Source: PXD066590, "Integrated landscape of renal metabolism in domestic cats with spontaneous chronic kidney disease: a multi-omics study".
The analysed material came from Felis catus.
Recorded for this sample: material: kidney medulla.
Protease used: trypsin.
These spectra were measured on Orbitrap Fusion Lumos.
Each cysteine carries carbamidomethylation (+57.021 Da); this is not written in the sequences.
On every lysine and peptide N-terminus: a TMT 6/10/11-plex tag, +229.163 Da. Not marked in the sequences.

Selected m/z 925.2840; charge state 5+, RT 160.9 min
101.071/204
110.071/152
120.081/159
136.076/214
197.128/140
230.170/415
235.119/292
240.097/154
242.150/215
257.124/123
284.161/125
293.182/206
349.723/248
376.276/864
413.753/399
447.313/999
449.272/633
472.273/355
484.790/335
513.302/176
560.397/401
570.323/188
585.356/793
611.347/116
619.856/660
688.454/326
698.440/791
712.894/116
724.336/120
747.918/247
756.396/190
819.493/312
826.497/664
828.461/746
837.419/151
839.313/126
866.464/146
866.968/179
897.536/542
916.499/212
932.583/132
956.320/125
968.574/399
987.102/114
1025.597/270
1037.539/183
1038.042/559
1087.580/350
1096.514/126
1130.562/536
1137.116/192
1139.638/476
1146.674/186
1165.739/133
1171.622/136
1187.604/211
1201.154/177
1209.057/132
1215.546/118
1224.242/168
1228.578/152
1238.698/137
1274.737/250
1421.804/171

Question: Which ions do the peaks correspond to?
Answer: y1 +K (376.276) | y2 +A (447.313) | y3 +L (560.397) | y4 +Q (688.454) | y5 +M (819.493) | y6 +L (932.583) | y8 +DV (1146.674) | y9 +Q (1274.737) | y10 +F (1421.804) | y12 2+ +PH (828.461) | y18 2+ (1130.562) | b2 +QN (472.273) | b3 +L (585.356) | b4 +L (698.440) | b5 +Q (826.497) | b6 +A (897.536) | b7 +A (968.574) | b8 +G (1025.597) | b9 +N (1139.638) | b10 +V (1238.698) | int PH (235.119) | int LQ (242.150) | int QQ (257.124) | Imm-Q (101.071) | Imm-H (110.071) | Imm-F (120.081) | whole tag (230.170)

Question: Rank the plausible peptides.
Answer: QNLLQAAGNVGQASGELLQQIGESDTDPHFQDVLMQLAK
Confidence: 0.99
Could also be: nothing close

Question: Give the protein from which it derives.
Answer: Talin 1 (TLN1, A0ABI7X3T2), residues 635 to 673.

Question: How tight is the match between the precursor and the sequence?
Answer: The computed m/z is 925.2843; the error is therefore -0.3 ppm.